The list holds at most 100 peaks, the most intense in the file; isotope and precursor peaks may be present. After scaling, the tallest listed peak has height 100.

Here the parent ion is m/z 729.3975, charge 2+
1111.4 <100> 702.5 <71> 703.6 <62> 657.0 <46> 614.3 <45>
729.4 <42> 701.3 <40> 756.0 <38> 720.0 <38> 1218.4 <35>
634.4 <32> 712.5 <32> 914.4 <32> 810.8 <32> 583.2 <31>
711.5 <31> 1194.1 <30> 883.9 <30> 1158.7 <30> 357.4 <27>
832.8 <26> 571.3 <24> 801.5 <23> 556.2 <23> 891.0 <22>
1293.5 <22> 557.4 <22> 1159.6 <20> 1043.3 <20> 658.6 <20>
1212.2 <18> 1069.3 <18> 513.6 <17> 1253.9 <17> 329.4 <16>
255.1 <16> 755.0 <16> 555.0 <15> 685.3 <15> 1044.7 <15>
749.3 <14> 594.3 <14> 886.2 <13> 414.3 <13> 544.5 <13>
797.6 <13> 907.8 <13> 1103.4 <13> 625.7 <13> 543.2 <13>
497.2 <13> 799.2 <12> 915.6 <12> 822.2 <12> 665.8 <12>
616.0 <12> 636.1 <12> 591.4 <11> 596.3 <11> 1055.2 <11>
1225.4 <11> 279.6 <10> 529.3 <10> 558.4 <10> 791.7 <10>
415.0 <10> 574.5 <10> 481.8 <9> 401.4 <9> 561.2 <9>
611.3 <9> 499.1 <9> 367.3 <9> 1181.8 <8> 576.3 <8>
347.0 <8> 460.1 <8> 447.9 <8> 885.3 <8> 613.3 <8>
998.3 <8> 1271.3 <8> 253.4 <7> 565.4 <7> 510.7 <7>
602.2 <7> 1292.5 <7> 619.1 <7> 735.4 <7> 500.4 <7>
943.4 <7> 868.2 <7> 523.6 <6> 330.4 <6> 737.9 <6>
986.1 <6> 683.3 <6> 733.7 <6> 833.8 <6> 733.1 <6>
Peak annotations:
m/z 347.0: y3 +TVK
m/z 460.1: y4 +L
m/z 574.5: y5 +N
m/z 702.5: y6 +Q
m/z 801.5: y7 +V
m/z 401.4: y7++
m/z 914.4: y8 +L
m/z 1158.7: y10 +N[+0.9840]E
m/z 415.0: b4
m/z 657.0: b6 +EL
m/z 756.0: b7 +V
m/z 998.3: b9 +QN
m/z 1111.4: b10 +L
m/z 556.2: y5-H2O
m/z 685.3: y6-NH3
m/z 1293.5: b12-H2O
m/z 720.0: prec-H2O++
m/z 915.6: y8 isotope
m/z 1159.6: y10 isotope
Peptide: DALN[+0.9840]ELVQNLTVK - strong, 90%
Formula: C63H108N16O23 | Theoretical neutral mass: 1456.7773 Da | Precursor error: +2.1 ppm | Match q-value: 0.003 | Source protein: Chaperone protein DnaK (dnaK, A0A2T5ILN3) | Protein's organism: Trichococcus patagoniensis | Observed mass: 1456.780 Da | Order taken from the database: D1-L3, T11-K13

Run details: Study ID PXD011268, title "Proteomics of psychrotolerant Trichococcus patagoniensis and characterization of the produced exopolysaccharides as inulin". Species: Trichococcus patagoniensis. Experimental condition: strain: DSM 18806T; material: cells; treatment: growth at 30 °C; extract: French press lysate, in-gel tryptic digest; fraction: gel slice a. Proteolysis was carried out with trypsin. The instrument was LTQ Orbitrap, and the fragmentation method was CID. MS2 resolution: low (0.5 m/z tolerance).